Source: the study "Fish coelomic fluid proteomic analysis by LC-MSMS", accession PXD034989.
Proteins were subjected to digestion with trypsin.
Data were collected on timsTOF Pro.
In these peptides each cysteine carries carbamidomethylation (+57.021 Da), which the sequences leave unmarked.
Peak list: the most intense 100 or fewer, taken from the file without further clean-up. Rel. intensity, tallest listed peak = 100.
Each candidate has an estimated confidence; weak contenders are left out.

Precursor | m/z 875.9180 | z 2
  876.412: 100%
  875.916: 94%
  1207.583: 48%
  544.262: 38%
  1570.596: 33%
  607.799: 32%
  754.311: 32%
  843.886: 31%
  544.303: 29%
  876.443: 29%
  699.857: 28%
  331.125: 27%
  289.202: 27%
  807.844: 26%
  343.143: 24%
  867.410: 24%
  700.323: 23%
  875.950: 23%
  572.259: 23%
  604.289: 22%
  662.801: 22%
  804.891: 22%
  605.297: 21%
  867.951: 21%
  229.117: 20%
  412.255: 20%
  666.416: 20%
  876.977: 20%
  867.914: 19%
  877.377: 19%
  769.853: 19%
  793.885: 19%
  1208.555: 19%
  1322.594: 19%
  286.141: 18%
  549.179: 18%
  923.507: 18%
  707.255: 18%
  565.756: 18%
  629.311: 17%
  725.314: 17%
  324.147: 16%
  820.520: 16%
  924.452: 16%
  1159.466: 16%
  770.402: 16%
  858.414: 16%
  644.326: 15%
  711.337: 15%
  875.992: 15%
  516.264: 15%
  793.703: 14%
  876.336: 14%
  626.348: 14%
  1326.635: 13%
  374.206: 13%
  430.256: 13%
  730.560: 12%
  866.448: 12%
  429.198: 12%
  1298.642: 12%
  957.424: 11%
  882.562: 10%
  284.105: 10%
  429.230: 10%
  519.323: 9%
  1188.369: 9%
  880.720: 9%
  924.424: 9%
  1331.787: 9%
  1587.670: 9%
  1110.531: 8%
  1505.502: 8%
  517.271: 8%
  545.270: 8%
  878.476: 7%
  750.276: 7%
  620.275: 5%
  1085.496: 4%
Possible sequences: {"LTDVDPSVAQHYYDK": "99%"}
Molecular formula: C78H115N19O27
Monoisotopic mass: 1749.8210 Da
Matched intensity: 25%
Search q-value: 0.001
Observed mass: 1749.821 Da
Order not shown by the fragments: L1-D3, S7-V8, A9-Q10, H11-Y12, Y13-K15
Fragment matches: [(429.230, "b4+"), (516.264, "a5+"), (517.271, "a5+ isotope"), (544.262, "b5+"), (545.270, "b5+ isotope"), (604.289, "y10++"), (711.337, "y12++"), (725.314, "y5+"), (867.410, "p-NH3++"), (867.914, "p-NH3++ isotope"), (875.916, "p++"), (924.424, "y7+"), (1110.531, "y9+"), (1207.583, "y10+"), (1298.642, "a12+"), (1322.594, "y11+"), (1326.635, "b12+"), (1587.670, "b14-NH3+")]